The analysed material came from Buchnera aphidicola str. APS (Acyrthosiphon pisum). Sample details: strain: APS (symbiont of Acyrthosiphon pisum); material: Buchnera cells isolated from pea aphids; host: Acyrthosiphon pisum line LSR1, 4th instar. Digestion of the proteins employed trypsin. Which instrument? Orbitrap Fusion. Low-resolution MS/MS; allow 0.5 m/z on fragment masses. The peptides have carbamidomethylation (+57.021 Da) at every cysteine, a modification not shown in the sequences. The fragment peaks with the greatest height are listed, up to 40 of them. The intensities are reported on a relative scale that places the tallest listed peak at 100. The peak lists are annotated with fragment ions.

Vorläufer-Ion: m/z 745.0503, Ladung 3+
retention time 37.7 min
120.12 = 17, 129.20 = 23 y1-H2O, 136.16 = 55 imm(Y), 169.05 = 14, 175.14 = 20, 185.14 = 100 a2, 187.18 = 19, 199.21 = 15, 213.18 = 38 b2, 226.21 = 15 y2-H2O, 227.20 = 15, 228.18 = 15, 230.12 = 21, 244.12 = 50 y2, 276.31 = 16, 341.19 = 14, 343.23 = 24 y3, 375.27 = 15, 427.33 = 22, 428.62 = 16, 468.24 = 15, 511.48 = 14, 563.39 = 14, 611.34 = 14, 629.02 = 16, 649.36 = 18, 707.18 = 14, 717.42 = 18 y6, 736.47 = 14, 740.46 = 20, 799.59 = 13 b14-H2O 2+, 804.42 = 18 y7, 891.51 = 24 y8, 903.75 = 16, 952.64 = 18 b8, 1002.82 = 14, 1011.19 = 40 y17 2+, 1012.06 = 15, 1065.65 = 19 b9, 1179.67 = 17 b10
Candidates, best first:
1. VITQLMHELNYSSVM[Oxidation]QVPK, firm
Mods: oxidation on M15; Molecular formula: C98H161N25O30S2; Calculated monoisotopic mass: 2232.1283 Da; Precursor error: +0.4 ppm; From protein: Large ribosomal subunit protein uL5 (rplE, P57579); Position in protein: 12-30; Residues the ladder does not order: V1-I2, T3-E8, V14-Q16, P18-K19